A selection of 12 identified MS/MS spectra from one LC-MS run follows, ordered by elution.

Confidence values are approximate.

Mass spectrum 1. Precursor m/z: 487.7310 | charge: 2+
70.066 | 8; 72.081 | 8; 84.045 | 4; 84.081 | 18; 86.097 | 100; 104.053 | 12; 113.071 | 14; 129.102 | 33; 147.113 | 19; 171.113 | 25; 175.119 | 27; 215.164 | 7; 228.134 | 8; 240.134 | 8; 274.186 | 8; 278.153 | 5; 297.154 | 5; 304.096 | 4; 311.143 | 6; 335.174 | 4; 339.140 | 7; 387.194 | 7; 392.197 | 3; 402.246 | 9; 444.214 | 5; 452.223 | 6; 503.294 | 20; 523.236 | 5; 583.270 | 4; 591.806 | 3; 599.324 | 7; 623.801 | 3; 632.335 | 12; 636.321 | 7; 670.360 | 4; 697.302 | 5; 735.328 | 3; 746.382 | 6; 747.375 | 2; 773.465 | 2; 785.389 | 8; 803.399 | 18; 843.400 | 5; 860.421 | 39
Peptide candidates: {"SGGHLMNMK": 0.99}
Monoisotopic mass: 973.4474 Da
Ions assigned: {"84.081": "imm K-17", "86.097": "imm L/I", "104.053": "imm M", "129.102": "y1-18", "147.113": "y1", "278.153": "y2", "339.140": "b4", "387.194": "y6^2", "392.197": "y3", "444.214": "y8^2", "452.223": "b5", "523.236": "y4", "583.270": "b6", "636.321": "y5", "697.302": "b7"}

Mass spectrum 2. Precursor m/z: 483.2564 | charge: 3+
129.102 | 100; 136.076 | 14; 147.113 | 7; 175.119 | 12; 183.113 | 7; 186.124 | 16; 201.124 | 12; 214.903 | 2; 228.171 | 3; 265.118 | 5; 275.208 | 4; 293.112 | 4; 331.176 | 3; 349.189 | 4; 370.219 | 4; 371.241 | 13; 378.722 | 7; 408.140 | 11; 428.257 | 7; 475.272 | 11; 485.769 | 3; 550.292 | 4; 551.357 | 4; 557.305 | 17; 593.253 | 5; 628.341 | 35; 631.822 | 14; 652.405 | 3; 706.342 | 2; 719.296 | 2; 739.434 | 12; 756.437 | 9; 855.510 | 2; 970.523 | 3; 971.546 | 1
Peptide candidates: {"GKYEDVKAGEPVR": 0.99}
Monoisotopic mass: 1446.7467 Da
Ions assigned: {"136.076": "imm Y", "175.119": "y1", "186.124": "b2", "228.171": "internal VK", "265.118": "internal YE-28", "293.112": "internal YE", "331.176": "b3-18", "349.189": "b3", "371.241": "y3", "378.722": "y7^2", "408.140": "internal YED", "428.257": "y8^2", "485.769": "y9^2", "550.292": "y10^2", "557.305": "y5", "593.253": "b5", "628.341": "y6", "631.822": "y11^2", "756.437": "y7", "855.510": "y8", "970.523": "y9"}

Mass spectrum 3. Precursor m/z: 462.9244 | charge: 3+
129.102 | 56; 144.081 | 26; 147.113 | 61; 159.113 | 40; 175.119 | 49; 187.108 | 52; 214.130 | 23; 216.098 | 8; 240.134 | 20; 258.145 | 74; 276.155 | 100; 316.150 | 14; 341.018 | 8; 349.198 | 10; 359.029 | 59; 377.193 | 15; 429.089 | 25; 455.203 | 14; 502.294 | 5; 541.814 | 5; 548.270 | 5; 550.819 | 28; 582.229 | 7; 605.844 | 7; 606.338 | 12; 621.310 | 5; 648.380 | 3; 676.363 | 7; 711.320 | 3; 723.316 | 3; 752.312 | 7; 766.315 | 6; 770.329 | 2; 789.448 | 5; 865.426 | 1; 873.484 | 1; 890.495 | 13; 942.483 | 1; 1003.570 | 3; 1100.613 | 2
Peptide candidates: {"ASQPLTLKENTGK": 0.99}
Monoisotopic mass: 1385.7514 Da
Ions assigned: {"129.102": "y1-18", "147.113": "y1", "187.108": "y2-17", "502.294": "y9^2", "541.814": "y10-18^2", "548.270": "y5", "550.819": "y10^2", "605.844": "y11-18^2", "606.338": "y11-17^2", "676.363": "y6", "789.448": "y7", "890.495": "y8", "1003.570": "y9"}

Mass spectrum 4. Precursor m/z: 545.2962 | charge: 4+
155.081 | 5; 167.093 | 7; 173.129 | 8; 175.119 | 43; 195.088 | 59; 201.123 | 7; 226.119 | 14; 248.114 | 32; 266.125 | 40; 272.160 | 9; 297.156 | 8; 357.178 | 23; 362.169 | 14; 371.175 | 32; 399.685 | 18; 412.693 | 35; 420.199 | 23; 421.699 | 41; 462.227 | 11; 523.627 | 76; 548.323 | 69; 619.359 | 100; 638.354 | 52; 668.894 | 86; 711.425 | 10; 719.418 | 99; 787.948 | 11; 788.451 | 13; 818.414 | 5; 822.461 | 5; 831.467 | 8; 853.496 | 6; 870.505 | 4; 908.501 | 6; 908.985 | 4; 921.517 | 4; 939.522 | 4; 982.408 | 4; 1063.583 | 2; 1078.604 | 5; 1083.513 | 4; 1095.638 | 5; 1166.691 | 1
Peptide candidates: {"HGAPGPSHTVAAPQAAAAAALRR": 0.99}
Monoisotopic mass: 2177.1566 Da
Ions assigned: {"155.081": "internal PG", "167.093": "a2", "173.129": "internal TV-28", "175.119": "y1", "195.088": "b2", "201.123": "internal TV", "226.119": "internal PQ", "248.114": "b3-18", "266.125": "b3", "272.160": "internal TVA", "297.156": "internal APQ", "362.169": "b8-18^2", "371.175": "b8^2", "412.693": "b9-18^2", "420.199": "b5", "421.699": "b9^2", "462.227": "b10-18^2", "548.323": "y11^2", "619.359": "y13^2", "638.354": "y20^3", "668.894": "y14^2", "711.425": "y7-17", "719.418": "y15^2", "787.948": "y16^2", "788.451": "y16^2 M+1", "822.461": "y17-18^2", "831.467": "y17^2", "853.496": "y9-17", "908.501": "y19^2", "1078.604": "y11-17", "1095.638": "y11"}

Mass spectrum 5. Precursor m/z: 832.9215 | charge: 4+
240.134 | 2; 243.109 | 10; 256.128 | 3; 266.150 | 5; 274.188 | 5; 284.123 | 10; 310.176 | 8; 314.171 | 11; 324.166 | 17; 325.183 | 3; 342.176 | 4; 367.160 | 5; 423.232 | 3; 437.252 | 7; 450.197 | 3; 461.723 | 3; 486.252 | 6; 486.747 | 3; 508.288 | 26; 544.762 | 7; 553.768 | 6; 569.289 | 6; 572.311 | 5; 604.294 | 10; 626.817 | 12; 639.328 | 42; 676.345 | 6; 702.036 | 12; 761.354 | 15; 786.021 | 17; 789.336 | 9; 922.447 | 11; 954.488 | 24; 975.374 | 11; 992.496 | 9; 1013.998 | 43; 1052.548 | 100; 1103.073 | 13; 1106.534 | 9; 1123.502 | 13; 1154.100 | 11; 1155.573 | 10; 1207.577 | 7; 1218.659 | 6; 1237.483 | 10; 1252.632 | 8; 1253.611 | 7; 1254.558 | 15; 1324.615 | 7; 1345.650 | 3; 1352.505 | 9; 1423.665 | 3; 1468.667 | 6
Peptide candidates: {"SHVLAMPGETTTPVQGSNRLPPSPLSSSTSHR": 0.90}
Monoisotopic mass: 3327.6630 Da
Ions assigned: {"284.123": "internal PGE", "324.166": "b3", "437.252": "b4", "461.723": "b9^2", "486.252": "y9^2", "508.288": "b5", "553.768": "b11-18^2", "569.289": "internal PSPLSS", "604.294": "b12-18^2", "626.817": "y12^2", "639.328": "b6", "702.036": "y20^3", "761.354": "y7", "922.447": "b9", "954.488": "y18^2", "1052.548": "y20^2", "1103.073": "y21^2", "1106.534": "b11-18", "1155.573": "y11", "1207.577": "b12-18", "1252.632": "y12"}

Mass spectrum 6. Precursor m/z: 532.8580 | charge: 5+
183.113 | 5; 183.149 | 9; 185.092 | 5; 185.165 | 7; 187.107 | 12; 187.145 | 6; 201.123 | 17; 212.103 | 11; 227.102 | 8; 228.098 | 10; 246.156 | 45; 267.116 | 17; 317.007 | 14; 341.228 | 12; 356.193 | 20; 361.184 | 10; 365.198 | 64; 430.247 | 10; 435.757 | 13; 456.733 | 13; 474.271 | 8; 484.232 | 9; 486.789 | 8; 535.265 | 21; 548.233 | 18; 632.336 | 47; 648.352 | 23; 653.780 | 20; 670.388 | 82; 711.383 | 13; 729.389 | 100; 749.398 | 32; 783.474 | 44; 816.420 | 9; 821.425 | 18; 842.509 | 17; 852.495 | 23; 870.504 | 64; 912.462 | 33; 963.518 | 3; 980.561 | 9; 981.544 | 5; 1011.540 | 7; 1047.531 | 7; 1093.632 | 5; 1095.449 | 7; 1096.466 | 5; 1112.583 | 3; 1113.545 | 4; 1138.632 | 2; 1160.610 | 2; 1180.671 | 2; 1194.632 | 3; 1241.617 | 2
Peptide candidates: {"MYSHPLHNDPNLETVYTLCERK": 0.90}
Monoisotopic mass: 2659.2523 Da
Ions assigned: {"267.116": "a2", "456.733": "y7^2", "535.265": "y4", "548.233": "b9^2", "648.352": "y5", "653.780": "b11^2", "749.398": "y6", "912.462": "y7", "1011.540": "y8", "1095.449": "b9", "1112.583": "y9", "1241.617": "y10"}

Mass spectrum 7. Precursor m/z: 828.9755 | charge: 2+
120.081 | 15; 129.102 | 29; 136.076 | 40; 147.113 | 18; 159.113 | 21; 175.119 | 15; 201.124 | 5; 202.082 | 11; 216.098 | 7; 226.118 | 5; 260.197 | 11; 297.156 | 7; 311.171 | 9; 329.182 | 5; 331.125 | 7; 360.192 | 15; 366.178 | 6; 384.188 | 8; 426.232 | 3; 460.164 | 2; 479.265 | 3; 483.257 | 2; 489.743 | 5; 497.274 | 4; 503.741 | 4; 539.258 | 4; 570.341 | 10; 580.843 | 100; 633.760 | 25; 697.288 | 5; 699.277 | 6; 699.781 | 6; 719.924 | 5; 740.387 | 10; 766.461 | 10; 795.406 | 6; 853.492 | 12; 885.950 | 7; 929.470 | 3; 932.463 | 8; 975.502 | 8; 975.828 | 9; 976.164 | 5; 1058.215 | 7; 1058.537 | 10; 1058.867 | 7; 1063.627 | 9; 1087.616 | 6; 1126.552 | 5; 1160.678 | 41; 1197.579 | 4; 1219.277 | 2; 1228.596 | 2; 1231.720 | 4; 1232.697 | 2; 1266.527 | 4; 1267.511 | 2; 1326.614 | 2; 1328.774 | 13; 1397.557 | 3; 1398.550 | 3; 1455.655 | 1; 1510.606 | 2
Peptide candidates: {"LSQPAPPISPVPVAQR": 0.99}
Monoisotopic mass: 1655.9359 Da
Ions assigned: {"175.119": "y1", "201.124": "b2", "216.098": "internal SQ", "226.118": "internal QP", "297.156": "internal QPA", "311.171": "b3-18", "329.182": "b3", "384.188": "internal SQPA", "426.232": "b4", "479.265": "b5-18", "497.274": "b5", "570.341": "y5", "580.843": "y11^2", "766.461": "y7", "853.492": "y8", "1063.627": "y10", "1087.616": "b11", "1160.678": "y11", "1231.720": "y12", "1328.774": "y13"}

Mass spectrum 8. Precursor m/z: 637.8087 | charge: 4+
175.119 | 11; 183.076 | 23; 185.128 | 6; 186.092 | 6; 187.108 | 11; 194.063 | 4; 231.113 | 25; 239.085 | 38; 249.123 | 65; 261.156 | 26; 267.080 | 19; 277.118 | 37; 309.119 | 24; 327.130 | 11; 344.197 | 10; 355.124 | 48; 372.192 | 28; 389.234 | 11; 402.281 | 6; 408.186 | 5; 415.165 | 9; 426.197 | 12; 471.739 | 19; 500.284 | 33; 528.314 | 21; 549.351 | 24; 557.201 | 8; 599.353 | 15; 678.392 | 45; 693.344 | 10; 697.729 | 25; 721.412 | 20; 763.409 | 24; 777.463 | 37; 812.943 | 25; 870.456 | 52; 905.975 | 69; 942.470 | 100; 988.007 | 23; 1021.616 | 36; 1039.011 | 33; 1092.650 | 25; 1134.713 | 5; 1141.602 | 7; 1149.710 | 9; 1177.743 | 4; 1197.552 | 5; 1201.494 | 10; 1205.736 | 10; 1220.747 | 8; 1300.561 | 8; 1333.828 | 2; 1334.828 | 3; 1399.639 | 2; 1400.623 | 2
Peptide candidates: {"EAGDVCYADVYRDGTGVVEFVRK": 0.90}
Monoisotopic mass: 2547.2064 Da
Ions assigned: {"183.076": "b2-18", "355.124": "b4-18", "389.234": "y6^2", "402.281": "y3", "549.351": "y4", "557.201": "b6-18", "678.392": "y5", "763.409": "y13^2", "777.463": "y6", "812.943": "y14^2", "870.456": "y15^2", "905.975": "y16^2", "1039.011": "y18^2"}
Likely interfering peptide: EFLAGAARPGLLTLAKPMDAPAVNK (4+), giving y2 261.156, b2 277.118, y5 528.314, y6 599.353, y9 942.470, y11 1141.602

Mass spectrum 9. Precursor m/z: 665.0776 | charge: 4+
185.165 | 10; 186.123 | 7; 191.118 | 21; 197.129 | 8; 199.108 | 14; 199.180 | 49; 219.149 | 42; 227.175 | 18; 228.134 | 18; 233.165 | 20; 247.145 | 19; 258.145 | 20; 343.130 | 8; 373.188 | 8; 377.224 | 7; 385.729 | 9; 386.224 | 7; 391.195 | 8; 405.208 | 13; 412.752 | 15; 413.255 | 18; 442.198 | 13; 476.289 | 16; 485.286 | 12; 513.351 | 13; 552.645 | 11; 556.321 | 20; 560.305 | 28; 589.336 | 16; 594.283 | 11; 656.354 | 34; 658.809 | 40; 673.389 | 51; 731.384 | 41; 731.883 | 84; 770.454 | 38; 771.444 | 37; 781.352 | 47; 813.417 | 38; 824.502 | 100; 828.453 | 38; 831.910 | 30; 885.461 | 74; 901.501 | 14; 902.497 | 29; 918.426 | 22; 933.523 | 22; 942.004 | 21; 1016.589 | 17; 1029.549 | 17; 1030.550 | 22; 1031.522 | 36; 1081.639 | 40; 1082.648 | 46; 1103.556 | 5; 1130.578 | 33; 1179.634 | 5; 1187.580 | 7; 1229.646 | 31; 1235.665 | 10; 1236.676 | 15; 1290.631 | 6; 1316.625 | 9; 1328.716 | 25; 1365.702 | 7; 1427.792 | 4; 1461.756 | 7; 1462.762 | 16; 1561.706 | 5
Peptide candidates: {"VLIEHHEEAEEMGGYFIINGIEK": 0.90}
Monoisotopic mass: 2656.2843 Da
Ions assigned: {"185.165": "a2", "258.145": "y2-18", "560.305": "y5", "594.283": "b10^2", "656.354": "y6-17", "658.809": "b11^2", "673.389": "y6", "781.352": "b14^2", "933.523": "y8", "1187.580": "b10", "1316.625": "b11", "1561.706": "b14"}

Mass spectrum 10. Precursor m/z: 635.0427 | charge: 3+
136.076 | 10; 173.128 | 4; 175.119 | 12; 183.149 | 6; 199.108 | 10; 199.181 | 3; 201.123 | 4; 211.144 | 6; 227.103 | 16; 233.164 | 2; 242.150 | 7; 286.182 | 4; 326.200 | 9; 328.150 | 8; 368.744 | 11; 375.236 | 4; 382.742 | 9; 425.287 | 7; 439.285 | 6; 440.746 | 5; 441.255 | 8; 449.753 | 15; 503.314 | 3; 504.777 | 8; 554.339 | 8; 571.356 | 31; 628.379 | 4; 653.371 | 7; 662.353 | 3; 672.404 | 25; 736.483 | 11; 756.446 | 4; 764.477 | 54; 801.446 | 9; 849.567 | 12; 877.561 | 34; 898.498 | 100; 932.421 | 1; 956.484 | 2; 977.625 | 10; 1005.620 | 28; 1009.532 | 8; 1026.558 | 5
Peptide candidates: {"GGGLRLPLLQPETPVSLR": 0.99}
Monoisotopic mass: 1902.1051 Da
Ions assigned: {"173.128": "internal SL-28", "175.119": "y1", "183.149": "internal LP-28", "199.108": "internal TP", "201.123": "internal SL", "211.144": "internal LP", "227.103": "internal PE", "242.150": "internal LQ", "286.182": "y5^2", "326.200": "b7^2", "328.150": "internal PET", "375.236": "y3", "382.742": "b8^2", "439.285": "b9^2", "440.746": "y8-18^2", "441.255": "b5", "449.753": "y8^2", "503.314": "b10^2", "504.777": "y9-18^2", "554.339": "b6", "571.356": "y5", "672.404": "y6", "736.483": "a8", "764.477": "b8", "801.446": "y7", "849.567": "a9", "877.561": "b9", "898.498": "y8", "977.625": "a10", "1005.620": "b10", "1009.532": "y9-17", "1026.558": "y9"}

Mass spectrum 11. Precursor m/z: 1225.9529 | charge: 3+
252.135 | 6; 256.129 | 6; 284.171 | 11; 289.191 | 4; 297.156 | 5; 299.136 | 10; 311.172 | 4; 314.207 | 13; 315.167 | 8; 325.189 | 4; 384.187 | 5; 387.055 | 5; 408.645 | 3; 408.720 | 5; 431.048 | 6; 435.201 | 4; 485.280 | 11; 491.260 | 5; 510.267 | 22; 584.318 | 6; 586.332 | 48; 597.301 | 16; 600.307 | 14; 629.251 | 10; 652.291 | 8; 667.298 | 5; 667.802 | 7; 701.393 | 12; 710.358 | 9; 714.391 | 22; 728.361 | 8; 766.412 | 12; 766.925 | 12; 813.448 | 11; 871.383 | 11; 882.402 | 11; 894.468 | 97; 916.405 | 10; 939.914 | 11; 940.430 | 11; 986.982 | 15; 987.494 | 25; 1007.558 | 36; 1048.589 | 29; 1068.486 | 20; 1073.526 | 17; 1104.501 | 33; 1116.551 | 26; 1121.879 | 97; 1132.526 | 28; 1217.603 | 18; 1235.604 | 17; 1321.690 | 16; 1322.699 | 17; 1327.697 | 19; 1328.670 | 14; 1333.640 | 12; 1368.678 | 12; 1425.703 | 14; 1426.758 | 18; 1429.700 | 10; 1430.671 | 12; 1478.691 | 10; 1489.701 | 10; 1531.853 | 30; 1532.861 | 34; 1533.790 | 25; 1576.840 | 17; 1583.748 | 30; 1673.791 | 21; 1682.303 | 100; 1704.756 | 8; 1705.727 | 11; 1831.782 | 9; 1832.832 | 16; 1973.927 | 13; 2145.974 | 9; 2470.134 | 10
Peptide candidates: {"SLLPNSSQDELMEVEKSEQPLSQVLPSLSPEHK": 0.90}
Monoisotopic mass: 3674.8349 Da
Ions assigned: {"284.171": "y2", "314.207": "b3", "510.267": "y4", "597.301": "y5", "894.468": "y8", "1007.558": "y9", "1321.690": "y12", "1322.699": "y12 M+1", "1531.853": "y14", "1532.861": "y14 M+1"}

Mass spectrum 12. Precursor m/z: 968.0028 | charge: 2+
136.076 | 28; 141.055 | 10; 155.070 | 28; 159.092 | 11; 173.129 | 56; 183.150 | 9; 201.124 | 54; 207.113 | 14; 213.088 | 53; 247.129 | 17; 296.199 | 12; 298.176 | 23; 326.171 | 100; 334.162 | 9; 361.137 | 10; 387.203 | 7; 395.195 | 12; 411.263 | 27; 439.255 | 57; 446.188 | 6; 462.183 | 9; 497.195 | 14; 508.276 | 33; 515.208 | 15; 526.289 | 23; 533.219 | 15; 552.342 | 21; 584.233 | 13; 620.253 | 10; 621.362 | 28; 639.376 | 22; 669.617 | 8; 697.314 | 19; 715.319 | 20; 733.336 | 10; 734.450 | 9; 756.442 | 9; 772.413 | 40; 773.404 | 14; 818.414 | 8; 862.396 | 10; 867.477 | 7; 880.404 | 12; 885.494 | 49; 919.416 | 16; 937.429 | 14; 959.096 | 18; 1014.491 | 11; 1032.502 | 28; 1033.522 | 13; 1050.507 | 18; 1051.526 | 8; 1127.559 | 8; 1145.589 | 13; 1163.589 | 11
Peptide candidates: {"SSADTASIFGIIPDIISLD": 0.99}
Monoisotopic mass: 1933.9884 Da
Ions assigned: {"247.129": "y2", "326.171": "internal IPD", "334.162": "y3", "361.137": "b4", "439.255": "internal IIPD", "462.183": "b5", "515.208": "b6-18", "526.289": "internal PDIIS", "533.219": "b6", "620.253": "b7", "639.376": "internal PDIISL", "715.319": "b8-18", "733.336": "b8", "772.413": "y7", "862.396": "b9-18", "867.477": "y8-18", "880.404": "b9", "885.494": "y8", "919.416": "b10-18", "937.429": "b10", "1032.502": "b11-18", "1050.507": "b11", "1145.589": "b12-18", "1163.589": "b12"}

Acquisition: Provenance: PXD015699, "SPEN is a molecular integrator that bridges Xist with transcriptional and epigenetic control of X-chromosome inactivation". The biological source of the sample is Mus musculus. Conditions of this sample: material: nuclear extract; extract: GFP-trap immunoprecipitate. Protein digestion was performed with trypsin. MS instrument: Q Exactive HF-X | fragmentation: HCD.